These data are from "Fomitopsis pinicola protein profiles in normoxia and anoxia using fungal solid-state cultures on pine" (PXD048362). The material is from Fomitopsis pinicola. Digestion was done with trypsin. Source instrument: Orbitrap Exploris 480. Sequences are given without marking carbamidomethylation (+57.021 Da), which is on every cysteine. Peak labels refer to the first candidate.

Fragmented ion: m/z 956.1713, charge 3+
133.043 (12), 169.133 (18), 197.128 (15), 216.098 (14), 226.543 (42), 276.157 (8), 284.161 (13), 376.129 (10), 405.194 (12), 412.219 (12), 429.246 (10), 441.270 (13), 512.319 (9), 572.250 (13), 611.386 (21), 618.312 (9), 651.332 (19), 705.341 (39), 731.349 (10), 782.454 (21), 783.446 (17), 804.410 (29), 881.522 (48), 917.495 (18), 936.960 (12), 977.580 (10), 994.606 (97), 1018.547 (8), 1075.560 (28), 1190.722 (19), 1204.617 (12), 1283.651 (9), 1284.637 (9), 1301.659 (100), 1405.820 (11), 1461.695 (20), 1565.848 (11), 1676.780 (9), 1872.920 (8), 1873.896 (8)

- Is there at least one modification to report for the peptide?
  No.

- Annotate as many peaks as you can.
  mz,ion
276.157,y2
405.194,y3
618.312,y5
705.341,y6
804.410,y7
917.495,y8
1018.547,y9
1075.560,y10
1204.617,y11
1301.659,y12
651.332,y12 2+
1461.695,y13
731.349,y13 2+
1676.780,y15
1872.920,y17
936.960,y17 2+
512.319,b5
611.386,b6
782.454,b8
881.522,b9
441.270,b9 2+
994.606,b10
1190.722,b12
1405.820,b14
1565.848,b15
1283.651,y12-H2O
1284.637,y12-NH3
977.580,b10-NH3
169.133,int. PV-CO
197.128,int. PV
216.098,int. SQ
284.161,int. PVS
376.129,int. SQC
412.219,int. PVSQ
572.250,int. PVSQC
133.043,C(cam) immonium

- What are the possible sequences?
  KAQLAVGNVLPVSQCPEGTIVSNVEEK
Estimated probability: 0.99

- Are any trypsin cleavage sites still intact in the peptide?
  Missed cleavage count: 1; located after K1.

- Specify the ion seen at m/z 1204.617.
  m/z 1204.617 is labelled y11, which refers to the last 11 residues (EGTIVSNVEEK), charge 1+.

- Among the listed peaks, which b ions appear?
  b5, b6, b8, b9, b10, b12, b14 and b15.

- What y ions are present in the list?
  y2, y3, y5, y6, y7, y8, y9, y10, y11, y12, y13, y15 and y17.